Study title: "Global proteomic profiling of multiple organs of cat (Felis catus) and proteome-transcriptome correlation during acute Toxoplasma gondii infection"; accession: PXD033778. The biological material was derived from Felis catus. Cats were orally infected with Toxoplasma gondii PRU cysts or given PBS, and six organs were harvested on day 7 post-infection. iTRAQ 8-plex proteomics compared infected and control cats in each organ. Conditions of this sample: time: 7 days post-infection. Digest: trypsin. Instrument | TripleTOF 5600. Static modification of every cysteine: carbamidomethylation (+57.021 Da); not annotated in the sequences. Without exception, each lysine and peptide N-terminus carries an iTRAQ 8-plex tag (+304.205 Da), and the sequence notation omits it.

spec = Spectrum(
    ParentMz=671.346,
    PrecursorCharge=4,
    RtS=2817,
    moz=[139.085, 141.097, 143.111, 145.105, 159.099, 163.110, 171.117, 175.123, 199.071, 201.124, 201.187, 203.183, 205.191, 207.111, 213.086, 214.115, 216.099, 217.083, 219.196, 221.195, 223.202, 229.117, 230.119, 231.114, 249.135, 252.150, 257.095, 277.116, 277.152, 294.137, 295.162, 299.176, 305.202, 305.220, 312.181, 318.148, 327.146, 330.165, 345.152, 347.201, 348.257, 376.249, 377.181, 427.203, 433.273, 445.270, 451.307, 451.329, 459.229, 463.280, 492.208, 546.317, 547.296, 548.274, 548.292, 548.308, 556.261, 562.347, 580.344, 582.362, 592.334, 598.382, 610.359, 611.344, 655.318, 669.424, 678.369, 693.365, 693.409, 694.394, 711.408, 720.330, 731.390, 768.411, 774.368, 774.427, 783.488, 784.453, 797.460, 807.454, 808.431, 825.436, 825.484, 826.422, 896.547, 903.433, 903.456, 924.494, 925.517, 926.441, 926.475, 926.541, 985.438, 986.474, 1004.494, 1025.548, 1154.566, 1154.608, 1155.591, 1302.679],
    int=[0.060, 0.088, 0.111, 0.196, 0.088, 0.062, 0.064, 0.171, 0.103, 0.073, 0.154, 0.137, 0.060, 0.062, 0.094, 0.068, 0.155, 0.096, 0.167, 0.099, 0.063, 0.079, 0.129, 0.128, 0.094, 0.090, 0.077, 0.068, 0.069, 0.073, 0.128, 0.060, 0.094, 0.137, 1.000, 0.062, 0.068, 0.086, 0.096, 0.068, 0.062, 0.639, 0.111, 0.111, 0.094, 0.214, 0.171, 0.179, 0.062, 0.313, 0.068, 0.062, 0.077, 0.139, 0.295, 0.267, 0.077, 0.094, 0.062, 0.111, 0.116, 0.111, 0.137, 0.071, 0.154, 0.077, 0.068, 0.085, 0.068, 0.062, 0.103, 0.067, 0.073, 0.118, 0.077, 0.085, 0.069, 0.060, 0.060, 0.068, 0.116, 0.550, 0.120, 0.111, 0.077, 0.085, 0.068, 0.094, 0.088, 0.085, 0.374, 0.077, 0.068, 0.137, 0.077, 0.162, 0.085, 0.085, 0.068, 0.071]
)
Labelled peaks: 312.18 (y2) | 330.17 (int. IDT) | 348.26 (a1) | 376.25 (b1) | 377.18 (int. TQF) | 427.20 (y3) | 445.27 (b2-H2O) | 463.28 (b2) | 492.21 (int. DTQF) | 582.36 (a3) | 592.33 (b3-H2O) | 610.36 (b3) | 655.32 (y5) | 711.41 (b4) | 768.41 (y6) | 825.44 (b5) | 924.49 (b6) | 926.48 (y8) | 986.47 (y17++) | 1025.55 (y9) | 1154.57 (y10)
Matches:
- ASFTNVIDTQFEVTGLVEDHR - very strong, 99%
PTMs: only the fixed ones; Formula: C111[13C]7H184N31[15N]O39; Bonds covered: 13 of 20; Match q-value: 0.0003; Protein: Titin (TTN, A0ABI8A553); Taxon: Felis catus; Measured neutral mass: 2681.355 Da; Order taken from the database: I7-F11, T14-G15, V17-E18, H20-R21